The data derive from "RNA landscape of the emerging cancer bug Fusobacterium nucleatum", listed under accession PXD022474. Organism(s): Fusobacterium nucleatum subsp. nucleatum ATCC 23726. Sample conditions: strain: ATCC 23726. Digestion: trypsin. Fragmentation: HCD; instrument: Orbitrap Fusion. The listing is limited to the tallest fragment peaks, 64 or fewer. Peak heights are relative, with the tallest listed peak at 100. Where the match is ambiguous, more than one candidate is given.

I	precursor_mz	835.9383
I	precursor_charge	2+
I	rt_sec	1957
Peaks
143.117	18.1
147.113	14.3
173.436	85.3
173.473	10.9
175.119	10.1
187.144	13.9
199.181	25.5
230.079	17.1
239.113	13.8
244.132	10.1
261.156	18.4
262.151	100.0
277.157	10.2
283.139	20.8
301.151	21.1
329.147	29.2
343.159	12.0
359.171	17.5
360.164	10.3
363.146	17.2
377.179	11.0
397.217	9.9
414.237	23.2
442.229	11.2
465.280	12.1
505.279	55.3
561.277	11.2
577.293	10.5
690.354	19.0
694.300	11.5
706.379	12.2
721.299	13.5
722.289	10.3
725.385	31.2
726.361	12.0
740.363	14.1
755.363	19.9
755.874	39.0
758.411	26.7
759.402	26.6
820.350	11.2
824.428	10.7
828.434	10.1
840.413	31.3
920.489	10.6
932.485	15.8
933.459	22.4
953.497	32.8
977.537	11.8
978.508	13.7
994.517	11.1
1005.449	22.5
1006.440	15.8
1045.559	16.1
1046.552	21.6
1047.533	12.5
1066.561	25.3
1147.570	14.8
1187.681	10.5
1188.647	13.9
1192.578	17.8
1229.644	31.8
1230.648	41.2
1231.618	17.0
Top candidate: IGDGVYLLDSGGTYLK (0.99)
Modified residues: none | Monoisotopic mass: 1669.8563 Da | Precursor error: +3.4 ppm | Explained intensity: 22% | From protein: Creatinase (HMPREF0397_1178, D5RD93) | Position in protein: 380-395 | Neutral mass: 1669.862 Da | Residues the ladder does not order: I1-G4, S10-G12, T13-L15
Assignments:
1230.648 → y11 isotope
953.497 → y9
1229.644 → y11
840.413 → y8
725.385 → y7
1066.561 → y10
414.237 → a5
143.117 → a2
1147.570 → b12
147.113 → y1
343.159 → b4
442.229 → b5